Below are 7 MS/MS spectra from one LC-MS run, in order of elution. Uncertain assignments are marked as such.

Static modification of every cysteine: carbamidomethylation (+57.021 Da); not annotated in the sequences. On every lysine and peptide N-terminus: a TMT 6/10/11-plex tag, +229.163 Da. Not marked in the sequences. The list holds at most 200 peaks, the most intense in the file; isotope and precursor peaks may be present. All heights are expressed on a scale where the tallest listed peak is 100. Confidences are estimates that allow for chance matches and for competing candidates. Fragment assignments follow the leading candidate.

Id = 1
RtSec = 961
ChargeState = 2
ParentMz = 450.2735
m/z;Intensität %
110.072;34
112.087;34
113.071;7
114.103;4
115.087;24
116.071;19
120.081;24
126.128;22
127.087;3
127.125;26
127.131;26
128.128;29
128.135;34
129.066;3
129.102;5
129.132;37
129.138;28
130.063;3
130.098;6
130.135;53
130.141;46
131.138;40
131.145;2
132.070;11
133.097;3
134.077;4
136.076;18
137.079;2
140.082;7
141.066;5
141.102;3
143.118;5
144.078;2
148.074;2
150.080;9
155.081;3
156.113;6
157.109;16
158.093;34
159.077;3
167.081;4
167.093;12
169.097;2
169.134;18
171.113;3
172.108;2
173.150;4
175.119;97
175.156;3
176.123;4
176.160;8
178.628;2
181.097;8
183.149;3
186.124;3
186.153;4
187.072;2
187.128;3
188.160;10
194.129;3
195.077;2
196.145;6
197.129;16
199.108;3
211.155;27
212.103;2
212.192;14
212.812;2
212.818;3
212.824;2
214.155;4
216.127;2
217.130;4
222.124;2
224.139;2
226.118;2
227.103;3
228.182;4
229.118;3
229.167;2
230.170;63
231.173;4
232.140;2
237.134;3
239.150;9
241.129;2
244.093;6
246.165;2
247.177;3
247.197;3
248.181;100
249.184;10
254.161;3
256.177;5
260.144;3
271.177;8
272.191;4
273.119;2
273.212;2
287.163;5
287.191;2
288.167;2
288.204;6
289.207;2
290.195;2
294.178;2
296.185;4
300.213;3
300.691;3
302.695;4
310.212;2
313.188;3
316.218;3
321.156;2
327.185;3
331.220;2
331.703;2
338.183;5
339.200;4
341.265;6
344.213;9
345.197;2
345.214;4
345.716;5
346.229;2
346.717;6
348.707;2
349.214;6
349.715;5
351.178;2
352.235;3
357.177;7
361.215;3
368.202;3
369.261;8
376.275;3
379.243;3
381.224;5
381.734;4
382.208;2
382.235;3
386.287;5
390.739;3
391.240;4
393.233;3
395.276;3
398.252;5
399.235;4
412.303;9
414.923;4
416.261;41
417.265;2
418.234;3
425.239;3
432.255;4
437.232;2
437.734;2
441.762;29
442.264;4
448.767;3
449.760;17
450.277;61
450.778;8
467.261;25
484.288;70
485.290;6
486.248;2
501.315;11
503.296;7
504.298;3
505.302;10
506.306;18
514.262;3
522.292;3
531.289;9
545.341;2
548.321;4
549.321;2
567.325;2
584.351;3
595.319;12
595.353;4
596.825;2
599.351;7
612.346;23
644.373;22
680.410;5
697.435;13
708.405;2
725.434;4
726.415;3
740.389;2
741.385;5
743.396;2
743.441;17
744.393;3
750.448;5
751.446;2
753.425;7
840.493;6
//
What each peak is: none made
Match: unassigned

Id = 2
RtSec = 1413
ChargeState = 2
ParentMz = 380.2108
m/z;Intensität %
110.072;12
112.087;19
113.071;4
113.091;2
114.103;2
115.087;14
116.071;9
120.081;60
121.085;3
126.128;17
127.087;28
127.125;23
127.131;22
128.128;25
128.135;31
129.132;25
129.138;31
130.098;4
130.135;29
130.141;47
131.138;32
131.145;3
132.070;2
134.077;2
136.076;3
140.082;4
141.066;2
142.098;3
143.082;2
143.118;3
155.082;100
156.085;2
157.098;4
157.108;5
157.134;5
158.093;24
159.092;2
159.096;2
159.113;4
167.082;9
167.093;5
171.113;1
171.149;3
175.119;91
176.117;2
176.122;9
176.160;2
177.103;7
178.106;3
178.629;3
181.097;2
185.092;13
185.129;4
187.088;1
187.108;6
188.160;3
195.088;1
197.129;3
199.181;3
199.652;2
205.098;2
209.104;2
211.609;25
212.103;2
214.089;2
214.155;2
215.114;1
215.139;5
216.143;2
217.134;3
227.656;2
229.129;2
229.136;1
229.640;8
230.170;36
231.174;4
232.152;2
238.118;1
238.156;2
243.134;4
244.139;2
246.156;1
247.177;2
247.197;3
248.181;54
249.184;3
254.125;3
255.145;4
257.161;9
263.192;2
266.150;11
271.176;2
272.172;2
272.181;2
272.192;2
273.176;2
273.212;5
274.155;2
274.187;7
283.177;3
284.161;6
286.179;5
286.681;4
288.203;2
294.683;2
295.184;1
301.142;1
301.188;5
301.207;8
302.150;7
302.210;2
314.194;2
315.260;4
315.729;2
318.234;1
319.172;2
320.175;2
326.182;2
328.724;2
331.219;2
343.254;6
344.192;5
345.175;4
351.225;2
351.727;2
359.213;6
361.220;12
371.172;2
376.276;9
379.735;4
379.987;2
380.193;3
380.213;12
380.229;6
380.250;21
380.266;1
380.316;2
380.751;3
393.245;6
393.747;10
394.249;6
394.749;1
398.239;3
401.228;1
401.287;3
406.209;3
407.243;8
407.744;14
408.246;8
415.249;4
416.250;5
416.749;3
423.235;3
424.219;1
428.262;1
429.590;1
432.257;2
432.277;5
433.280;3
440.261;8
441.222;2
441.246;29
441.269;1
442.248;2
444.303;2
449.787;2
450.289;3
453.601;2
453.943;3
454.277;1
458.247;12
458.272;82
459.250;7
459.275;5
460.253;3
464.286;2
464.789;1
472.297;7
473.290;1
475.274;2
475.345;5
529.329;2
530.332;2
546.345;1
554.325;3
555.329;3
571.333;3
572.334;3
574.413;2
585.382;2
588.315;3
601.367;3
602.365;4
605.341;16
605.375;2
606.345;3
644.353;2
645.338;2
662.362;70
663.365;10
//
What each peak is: none made
Match: no reliable match

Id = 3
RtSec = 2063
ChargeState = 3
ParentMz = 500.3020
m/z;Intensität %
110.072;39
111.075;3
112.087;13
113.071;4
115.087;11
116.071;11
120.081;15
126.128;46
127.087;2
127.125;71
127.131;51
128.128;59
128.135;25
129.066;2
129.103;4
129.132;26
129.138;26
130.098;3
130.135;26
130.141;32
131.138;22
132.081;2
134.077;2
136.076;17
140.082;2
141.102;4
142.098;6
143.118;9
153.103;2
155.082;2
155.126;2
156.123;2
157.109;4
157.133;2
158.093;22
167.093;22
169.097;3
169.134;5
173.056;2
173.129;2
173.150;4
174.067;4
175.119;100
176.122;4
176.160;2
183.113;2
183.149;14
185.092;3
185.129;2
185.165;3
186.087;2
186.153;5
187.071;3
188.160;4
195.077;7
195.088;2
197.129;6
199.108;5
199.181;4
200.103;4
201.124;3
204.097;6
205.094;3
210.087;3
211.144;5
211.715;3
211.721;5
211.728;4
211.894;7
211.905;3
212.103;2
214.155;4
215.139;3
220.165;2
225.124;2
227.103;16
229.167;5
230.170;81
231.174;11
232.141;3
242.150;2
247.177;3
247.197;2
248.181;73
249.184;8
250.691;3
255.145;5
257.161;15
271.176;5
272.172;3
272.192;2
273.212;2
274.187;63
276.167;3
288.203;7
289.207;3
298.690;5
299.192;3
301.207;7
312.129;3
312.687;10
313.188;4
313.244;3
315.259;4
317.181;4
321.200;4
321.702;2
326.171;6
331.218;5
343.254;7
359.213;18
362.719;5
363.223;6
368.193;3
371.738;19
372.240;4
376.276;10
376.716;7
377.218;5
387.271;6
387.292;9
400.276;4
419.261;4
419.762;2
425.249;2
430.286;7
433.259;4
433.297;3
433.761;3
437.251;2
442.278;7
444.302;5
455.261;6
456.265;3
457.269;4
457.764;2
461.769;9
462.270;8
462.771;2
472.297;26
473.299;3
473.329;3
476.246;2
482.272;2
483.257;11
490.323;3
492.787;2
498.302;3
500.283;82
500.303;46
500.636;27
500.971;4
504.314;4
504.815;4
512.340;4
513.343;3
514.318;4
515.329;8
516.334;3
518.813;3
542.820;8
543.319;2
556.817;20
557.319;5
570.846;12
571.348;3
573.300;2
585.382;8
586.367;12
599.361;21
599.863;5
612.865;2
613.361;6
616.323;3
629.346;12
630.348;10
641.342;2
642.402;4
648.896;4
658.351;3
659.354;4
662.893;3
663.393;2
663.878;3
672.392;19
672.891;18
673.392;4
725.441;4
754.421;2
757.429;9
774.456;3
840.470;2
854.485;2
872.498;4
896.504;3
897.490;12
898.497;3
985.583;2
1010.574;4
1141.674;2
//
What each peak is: none made
Match: unknown

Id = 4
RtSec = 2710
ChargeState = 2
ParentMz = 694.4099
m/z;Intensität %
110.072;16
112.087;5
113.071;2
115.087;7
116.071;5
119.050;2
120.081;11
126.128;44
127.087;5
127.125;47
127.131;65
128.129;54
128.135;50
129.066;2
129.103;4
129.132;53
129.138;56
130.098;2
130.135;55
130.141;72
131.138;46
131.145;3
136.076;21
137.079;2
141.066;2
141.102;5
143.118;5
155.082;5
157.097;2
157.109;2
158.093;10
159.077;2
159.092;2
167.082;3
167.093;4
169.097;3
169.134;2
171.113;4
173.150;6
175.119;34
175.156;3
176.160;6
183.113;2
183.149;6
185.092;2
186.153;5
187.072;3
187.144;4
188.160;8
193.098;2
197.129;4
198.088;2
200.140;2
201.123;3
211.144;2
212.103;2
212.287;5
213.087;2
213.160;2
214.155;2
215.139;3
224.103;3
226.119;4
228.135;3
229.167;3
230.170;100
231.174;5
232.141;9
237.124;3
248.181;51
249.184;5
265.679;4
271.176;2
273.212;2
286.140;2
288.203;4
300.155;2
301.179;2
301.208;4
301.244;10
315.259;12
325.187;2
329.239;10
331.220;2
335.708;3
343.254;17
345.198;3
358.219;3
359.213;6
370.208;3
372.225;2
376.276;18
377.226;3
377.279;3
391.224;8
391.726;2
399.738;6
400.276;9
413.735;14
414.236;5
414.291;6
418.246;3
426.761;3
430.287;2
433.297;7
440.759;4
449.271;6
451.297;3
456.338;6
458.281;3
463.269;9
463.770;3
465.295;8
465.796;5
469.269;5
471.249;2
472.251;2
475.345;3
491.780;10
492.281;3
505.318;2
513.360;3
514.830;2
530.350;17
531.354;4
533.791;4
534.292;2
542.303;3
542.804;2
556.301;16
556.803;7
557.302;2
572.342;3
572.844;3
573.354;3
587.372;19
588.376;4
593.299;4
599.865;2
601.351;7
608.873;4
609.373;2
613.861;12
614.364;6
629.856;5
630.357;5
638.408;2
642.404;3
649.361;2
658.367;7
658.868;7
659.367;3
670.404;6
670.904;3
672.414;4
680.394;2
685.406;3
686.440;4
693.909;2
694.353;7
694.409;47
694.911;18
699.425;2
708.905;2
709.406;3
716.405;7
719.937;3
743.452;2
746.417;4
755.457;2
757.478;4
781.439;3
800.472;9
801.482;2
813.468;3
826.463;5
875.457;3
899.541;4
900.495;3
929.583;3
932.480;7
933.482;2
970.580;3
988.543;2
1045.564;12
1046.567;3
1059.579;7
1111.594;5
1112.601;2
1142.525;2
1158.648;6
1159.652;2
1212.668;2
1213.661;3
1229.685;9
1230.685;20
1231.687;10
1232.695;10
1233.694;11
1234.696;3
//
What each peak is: 175.119 y1 +R, 716.405 y8, 932.480 y10 +SE, 1045.564 y11 +I, 343.254 b1 +I, 456.338 b2 +I, 672.414 b4 +SE, 743.452 b5 +A, 800.472 b6 +G, 899.541 b7 +V, 970.580 b8 +A, 157.109 y1-H2O, 158.093 y1-NH3, 315.259 a1, 685.406 precursor-H2O++, 694.409 precursor++, 112.087 immonium R-NH3, 230.170 cleaved tag, 126.128 tag reporter, 127.125 tag reporter, 127.131 tag reporter, 128.129 tag reporter, 128.135 tag reporter, 129.132 tag reporter, 129.138 tag reporter, 130.135 tag reporter, 130.141 tag reporter, 131.138 tag reporter, 131.145 tag reporter, 231.174 cleaved tag iso1, 694.911 precursor++ iso1, 801.482 b6 iso1, 933.482 y10 iso1, 1046.567 y11 iso1
Match: IISEAGVASGVR
Est. probability: 85%
Bonds covered: 8 of 11; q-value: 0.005

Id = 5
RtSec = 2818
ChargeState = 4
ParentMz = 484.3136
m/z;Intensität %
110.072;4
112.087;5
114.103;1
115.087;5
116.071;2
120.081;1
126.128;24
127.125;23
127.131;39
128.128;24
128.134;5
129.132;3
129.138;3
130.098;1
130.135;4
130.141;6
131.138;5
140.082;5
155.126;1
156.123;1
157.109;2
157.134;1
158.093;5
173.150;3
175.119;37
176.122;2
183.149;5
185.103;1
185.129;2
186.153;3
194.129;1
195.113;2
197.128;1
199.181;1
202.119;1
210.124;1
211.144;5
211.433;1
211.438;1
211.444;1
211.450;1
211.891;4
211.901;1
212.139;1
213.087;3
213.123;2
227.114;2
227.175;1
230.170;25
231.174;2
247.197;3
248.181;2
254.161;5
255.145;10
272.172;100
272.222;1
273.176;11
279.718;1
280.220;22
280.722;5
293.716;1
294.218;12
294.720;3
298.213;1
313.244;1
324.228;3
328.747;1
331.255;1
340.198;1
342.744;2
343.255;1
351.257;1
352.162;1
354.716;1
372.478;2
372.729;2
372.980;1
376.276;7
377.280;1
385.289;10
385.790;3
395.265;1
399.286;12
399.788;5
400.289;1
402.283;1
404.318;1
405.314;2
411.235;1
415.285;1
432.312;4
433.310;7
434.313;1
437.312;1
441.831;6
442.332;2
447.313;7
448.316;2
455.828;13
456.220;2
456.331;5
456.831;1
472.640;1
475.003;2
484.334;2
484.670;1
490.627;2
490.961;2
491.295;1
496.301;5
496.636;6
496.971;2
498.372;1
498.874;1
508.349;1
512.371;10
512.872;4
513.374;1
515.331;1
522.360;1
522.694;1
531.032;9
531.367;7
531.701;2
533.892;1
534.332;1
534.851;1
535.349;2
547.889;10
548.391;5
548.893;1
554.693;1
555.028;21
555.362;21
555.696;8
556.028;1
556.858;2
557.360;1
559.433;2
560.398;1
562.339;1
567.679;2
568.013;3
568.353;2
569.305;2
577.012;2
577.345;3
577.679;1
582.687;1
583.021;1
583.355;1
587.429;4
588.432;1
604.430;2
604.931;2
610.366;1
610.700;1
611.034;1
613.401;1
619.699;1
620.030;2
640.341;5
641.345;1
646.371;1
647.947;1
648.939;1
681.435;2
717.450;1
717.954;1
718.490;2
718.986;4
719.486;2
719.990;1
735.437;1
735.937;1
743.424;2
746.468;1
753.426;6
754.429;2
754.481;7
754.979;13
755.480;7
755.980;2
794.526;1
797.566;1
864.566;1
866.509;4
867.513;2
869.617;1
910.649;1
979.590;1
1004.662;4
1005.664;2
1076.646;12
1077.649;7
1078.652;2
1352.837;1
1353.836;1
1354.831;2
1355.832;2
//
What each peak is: none made
Match: no reliable match

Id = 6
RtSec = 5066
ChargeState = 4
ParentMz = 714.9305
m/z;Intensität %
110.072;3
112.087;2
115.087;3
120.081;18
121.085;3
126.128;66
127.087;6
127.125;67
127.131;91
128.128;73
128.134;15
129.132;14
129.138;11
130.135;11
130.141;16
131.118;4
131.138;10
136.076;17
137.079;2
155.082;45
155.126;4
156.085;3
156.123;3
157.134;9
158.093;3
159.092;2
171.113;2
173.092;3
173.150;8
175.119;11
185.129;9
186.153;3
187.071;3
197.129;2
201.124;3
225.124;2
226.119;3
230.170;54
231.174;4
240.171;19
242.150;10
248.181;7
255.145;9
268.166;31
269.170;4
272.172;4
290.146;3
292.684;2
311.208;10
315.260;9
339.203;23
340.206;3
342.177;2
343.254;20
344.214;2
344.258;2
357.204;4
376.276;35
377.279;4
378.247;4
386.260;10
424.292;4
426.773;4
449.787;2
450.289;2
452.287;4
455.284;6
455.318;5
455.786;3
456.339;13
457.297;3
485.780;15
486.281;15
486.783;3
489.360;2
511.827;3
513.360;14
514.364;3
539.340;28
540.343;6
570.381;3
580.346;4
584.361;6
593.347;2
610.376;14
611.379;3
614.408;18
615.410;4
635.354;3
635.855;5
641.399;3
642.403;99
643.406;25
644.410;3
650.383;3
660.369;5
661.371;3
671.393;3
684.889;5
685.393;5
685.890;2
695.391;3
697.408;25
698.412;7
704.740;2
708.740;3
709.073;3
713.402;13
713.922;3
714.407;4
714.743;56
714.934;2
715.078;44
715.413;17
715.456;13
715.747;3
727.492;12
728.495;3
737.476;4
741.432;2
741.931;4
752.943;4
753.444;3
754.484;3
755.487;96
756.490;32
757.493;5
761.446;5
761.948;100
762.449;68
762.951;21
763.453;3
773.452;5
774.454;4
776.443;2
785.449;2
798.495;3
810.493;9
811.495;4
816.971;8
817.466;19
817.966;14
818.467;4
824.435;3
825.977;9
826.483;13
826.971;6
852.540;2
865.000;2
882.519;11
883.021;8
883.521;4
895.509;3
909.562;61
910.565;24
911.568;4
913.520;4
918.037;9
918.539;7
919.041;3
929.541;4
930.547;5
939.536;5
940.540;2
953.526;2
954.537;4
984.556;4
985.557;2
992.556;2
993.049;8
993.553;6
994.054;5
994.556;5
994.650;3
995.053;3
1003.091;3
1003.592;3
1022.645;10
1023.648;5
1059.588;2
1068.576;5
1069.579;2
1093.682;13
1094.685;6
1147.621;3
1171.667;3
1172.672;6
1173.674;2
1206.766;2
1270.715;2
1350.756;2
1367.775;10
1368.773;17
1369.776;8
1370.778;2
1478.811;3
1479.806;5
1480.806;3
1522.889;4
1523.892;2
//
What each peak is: none made
Match: unidentified

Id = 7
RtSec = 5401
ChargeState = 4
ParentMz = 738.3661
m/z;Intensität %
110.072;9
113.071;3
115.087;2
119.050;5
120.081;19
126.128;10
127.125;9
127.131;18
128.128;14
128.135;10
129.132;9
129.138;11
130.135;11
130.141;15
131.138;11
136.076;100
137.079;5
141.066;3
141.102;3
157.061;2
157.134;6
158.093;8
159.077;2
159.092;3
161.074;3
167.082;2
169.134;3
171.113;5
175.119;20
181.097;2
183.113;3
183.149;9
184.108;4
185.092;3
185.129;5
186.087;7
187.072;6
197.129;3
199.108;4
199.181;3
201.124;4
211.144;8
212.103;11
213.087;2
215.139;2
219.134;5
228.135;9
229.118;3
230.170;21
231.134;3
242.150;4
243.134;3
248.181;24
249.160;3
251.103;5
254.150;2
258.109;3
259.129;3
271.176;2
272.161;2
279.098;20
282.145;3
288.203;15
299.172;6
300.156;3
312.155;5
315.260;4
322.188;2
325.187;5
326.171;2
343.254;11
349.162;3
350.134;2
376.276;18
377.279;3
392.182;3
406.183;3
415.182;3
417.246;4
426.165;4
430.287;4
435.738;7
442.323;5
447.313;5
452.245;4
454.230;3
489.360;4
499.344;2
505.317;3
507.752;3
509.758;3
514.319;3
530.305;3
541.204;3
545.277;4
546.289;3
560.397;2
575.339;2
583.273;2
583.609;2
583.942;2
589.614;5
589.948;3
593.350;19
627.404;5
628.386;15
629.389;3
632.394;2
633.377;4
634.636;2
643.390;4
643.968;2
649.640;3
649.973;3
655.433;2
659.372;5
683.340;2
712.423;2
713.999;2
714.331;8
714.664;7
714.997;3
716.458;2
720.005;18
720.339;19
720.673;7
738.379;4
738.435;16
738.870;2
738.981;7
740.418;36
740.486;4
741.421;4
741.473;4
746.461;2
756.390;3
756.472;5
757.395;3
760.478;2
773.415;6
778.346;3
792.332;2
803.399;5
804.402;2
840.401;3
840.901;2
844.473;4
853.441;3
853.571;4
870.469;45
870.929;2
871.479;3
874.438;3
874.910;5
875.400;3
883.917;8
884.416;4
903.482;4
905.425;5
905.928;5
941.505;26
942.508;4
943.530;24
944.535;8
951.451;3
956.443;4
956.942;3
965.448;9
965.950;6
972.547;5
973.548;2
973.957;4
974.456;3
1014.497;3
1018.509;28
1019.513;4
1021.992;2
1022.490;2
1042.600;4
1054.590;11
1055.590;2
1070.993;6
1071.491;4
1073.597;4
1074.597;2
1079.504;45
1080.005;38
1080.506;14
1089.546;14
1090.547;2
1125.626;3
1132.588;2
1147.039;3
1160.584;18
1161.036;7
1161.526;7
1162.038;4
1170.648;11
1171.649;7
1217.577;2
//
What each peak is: none made
Match: unassigned
Several fragments fit a peptide of similar m/z: IVGELSDVPTTDLLQNLR (3+), giving 175.119 y1, 288.203 y2, 442.323 b2, 499.344 b3, 530.305 y4, 628.386 b4, 643.390 y5, 741.473 b5, 756.472 y6, 943.530 b7, 972.547 y8, 1042.600 b8, 1073.597 y9, 1170.648 y10

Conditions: The sample was sourced from Synechococcus elongatus PCC 7942 = FACHB-805. Recorded for this sample: strain: PCC 7942. Digest: trypsin. Recorded on Q Exactive HF.